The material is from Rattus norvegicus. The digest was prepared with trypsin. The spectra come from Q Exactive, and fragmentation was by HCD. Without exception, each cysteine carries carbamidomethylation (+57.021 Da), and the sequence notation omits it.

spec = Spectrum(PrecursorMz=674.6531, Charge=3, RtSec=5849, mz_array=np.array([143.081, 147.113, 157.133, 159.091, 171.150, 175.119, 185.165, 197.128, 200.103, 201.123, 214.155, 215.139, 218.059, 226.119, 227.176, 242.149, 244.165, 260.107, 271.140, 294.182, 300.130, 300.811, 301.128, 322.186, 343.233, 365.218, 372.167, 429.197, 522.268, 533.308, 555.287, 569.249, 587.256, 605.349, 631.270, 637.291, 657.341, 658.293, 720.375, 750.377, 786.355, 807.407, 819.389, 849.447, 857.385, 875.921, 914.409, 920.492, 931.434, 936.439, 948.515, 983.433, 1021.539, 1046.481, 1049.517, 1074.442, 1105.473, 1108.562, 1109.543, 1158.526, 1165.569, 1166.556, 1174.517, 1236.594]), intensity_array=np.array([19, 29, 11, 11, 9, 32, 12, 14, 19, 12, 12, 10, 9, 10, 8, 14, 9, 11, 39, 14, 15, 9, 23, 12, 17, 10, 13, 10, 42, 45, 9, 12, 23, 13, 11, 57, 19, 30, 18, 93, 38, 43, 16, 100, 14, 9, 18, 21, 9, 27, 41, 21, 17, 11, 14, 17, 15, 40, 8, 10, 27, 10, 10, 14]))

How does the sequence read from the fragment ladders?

A precursor at m/z 674.6531 with charge 3+ means a neutral mass of 2020.937 Da.

y ladder from the C-terminus, baseline water + proton = 19.018:
y1 175.119: +156.101 = R
y2 322.186: +147.067 = F
y4 522.268: +200.082 = a gap that could be A + E
y5 637.291: +115.023 = D
y6 750.377: +113.086 = L/I
y7 849.447: +99.070 = V
y8 948.515: +99.068 = V
y9 1108.562: +160.047 = C(+57.02)
y10 1165.569: +57.007 = G
y11 1236.594: +71.025 = A
Final y -> MH+: 785.35 = an unassigned stretch

The b series goes from the N-terminus, and its starting value is a proton (1.007):
b2 301.128: +300.121 = a gap that could be H + Y, or N + W
b3 372.167: +71.039 = A
b(n) 587.256: +215.089 = a gap that could be N + T, or Q + S
b(n) 658.293: +71.037 = A
b(n) 786.355: +128.062 = Q
b(n) 857.385: +71.030 = A
b(n) 914.409: +57.024 = G
b(n) 1074.442: +160.033 = C(+57.02)

Partial sequence: (300.121 Da)A(215.089 Da)AQAGCVVLD(200.082 Da)FR. Any L could be I.

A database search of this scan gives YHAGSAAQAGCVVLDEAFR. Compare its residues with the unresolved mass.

Gap 300.121 -> YH (300.122)
Gap 215.089 -> GSA (215.091)
Gap 200.082 -> EA (200.080)
Peptide mass: 2020.943 Da (calculated).

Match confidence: near certain, 99%
Assigned peaks:
- 143.081: AA internal
- 175.119: y1+
- 200.103: AQ internal
- 218.059: GC internal
- 260.107: CV internal
- 271.140: AAQ internal
- 301.128: b2+
- 322.186: y2+
- 372.167: b3+
- 429.197: b9++
- 522.268: y4+
- 569.249: b6-H2O+
- 587.256: b6+
- 637.291: y5+
- 658.293: b7+
- 750.377: y6+
- 786.355: b8+
- 849.447: y7+
- 857.385: b9+
- 914.409: b10+
- 948.515: y8+
- 1074.442: b11+
- 1108.562: y9+
- 1165.569: y10+
- 1236.594: y11+